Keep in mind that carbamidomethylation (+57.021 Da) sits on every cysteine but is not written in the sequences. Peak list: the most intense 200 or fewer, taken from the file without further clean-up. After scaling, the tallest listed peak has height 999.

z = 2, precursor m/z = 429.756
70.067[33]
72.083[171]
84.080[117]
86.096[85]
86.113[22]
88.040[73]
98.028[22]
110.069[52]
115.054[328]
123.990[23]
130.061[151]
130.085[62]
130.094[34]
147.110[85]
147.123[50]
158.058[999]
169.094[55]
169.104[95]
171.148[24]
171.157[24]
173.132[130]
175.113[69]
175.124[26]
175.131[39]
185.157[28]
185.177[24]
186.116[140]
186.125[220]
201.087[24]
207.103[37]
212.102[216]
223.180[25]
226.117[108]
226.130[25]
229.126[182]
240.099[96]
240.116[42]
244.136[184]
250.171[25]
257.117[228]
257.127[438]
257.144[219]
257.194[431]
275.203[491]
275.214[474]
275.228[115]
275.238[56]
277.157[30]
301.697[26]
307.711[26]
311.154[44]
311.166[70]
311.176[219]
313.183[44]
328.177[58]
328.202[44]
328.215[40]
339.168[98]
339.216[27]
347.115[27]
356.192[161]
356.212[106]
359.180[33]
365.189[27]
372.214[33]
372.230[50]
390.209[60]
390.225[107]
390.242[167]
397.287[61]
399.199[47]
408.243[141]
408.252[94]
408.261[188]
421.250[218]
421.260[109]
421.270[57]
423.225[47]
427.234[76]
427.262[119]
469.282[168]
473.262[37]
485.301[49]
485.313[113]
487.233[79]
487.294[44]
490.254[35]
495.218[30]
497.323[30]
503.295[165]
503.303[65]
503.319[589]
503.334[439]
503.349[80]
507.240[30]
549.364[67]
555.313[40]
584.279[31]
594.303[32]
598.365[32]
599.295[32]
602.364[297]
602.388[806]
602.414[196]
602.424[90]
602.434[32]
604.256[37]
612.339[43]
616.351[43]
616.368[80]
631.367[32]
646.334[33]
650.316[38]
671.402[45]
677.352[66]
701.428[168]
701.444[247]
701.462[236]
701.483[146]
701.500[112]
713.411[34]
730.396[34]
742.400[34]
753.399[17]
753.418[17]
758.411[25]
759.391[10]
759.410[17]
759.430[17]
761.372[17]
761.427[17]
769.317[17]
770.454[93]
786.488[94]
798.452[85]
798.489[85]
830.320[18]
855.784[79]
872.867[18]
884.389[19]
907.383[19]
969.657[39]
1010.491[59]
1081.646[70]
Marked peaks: 147.110: y1, 275.203: y2, 390.242: y3, 503.319: y4, 602.388: y5, 301.697: y5++, 701.462: y6, 158.058: b1, 257.127: b2, 356.192: b3, 469.282: b4, 130.085: y1-NH3, 372.230: y3-H2O, 485.313: y4-H2O, 240.099: b2-NH3, 339.168: b3-NH3, 130.061: a1, 229.126: a2, 328.202: a3, 421.250: precursor-NH3++, 72.083: immonium V, 84.080: immonium K-NH3, 86.096: immonium L/I, 88.040: immonium D
ID: [+43.0058]-NVVIDKK (85%); alternatively something unlisted (15%)
Modifications: carbamylation on the N-terminus
Molecular formula: C37H67N11O12
Monoisotopic mass: 857.4971 Da
Explained intensity: 37%
Cleavages seen: 6 of 6
Observed mass: 857.497 Da
Order taken from the database: none

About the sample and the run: Source species: Streptomyces globisporus. Sample conditions: material: mycelium; setting: rhizosphere isolate of wild medicinal plants; medium: ISP-4 broth; time: 3 days growth; extract: intracellular proteins, tryptic digest. The peptides result from digestion with trypsin. Spectra from TripleTOF 5600.